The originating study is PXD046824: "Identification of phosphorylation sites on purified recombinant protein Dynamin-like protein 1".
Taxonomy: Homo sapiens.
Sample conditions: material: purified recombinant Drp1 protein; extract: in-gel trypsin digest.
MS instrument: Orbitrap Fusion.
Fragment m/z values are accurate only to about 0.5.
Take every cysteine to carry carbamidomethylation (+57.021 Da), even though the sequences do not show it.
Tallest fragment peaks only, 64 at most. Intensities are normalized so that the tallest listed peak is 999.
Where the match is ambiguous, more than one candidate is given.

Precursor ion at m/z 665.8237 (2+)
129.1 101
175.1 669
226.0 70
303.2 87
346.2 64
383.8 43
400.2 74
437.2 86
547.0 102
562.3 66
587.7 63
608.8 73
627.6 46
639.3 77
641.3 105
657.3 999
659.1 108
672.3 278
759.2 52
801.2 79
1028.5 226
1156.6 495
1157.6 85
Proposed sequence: not identified
Precursor neutral mass: 1329.633 Da